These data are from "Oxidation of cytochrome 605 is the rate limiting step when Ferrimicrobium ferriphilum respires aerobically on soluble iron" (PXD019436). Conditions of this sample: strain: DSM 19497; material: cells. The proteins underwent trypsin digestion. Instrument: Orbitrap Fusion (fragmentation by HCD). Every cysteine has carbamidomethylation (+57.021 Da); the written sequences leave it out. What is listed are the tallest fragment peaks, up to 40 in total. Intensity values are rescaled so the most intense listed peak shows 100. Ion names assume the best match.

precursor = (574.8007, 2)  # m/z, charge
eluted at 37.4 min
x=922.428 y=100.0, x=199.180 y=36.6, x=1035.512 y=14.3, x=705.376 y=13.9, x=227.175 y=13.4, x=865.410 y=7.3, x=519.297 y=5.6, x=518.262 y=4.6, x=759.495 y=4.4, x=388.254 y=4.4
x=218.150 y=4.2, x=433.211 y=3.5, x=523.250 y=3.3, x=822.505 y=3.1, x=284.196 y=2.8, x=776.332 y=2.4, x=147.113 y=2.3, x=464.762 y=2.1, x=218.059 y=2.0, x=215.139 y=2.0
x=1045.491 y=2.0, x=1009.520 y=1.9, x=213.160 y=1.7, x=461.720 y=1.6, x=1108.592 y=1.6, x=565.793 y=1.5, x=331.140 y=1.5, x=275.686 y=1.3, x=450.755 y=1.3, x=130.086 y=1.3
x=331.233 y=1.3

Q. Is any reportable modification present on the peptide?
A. No.

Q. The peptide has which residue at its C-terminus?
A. That is lysine (K).

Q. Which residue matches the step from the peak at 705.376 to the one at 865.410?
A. A difference of 160.034 is observed; it matches cysteine (C) with carbamidomethylation, residue mass 160.031.

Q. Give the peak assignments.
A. y1 (147.113) | y2 (218.150) | y3 (331.233) | y4 (388.254) | y5 (519.297) | y6 (705.376) | y7 (865.410) | y7 2+ (433.211) | y8 (922.428) | y8 2+ (461.720) | y9 (1035.512) | y9 2+ (518.262) | b2 (227.175) | b3 (284.196) | y1-NH3 (130.086) | a2 (199.180) | precursor-H2O 2+ (565.793) | int. GC (218.059)

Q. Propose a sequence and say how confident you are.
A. {"LLGCWMGLAK": "very high"}

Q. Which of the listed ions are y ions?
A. y1, y2, y3, y4, y5, y6, y7, y8 and y9.

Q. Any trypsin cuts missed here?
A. Zero.

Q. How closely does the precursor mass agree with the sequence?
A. The calculated m/z equals 574.8014; accordingly, the error equals -1.2 ppm.

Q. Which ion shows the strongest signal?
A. The peak at m/z 922.428 is assigned to y8, which represents the last 8 residues (GCWMGLAK), charge 1+.